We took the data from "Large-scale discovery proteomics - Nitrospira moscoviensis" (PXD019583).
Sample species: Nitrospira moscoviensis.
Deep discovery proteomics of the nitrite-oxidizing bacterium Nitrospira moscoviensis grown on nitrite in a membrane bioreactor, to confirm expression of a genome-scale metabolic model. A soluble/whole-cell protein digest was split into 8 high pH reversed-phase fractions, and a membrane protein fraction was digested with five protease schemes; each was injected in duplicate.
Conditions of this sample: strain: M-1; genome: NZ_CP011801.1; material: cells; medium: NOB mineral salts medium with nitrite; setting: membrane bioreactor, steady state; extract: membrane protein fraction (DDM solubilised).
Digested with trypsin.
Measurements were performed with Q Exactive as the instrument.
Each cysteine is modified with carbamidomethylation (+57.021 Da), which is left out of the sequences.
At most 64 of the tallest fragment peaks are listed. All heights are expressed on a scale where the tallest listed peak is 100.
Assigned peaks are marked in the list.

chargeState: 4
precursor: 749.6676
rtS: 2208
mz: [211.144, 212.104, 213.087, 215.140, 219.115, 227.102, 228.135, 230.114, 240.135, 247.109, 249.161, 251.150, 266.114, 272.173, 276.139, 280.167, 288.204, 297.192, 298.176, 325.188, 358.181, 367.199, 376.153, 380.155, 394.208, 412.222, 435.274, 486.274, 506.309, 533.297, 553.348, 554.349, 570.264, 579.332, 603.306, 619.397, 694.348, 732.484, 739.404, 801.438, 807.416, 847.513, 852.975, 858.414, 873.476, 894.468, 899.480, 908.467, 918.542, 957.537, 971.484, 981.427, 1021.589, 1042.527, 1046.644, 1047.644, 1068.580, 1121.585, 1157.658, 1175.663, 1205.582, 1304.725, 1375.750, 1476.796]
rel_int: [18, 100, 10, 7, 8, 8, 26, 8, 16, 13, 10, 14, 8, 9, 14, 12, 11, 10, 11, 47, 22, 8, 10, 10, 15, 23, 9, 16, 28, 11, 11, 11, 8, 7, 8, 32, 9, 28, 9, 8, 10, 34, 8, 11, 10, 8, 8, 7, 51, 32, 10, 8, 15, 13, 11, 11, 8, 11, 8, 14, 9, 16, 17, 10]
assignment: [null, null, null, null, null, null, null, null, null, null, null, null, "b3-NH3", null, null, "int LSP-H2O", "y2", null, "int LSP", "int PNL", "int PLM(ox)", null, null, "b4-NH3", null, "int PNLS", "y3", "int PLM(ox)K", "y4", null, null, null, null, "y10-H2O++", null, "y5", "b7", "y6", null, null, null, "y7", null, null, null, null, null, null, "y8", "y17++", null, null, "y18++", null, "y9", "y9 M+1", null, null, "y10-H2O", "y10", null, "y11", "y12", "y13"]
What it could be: {"ANPNLSPLM(ox)KPLNLTAEEKADLIAFLR": 0.99}
Calculated mass: 2994.6212 Da; Explained intensity: 50%; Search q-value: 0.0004; Protein: Methylamine utilization protein MauG (ccA1, A0A0K2G8U7); Observed mass: 2994.641 Da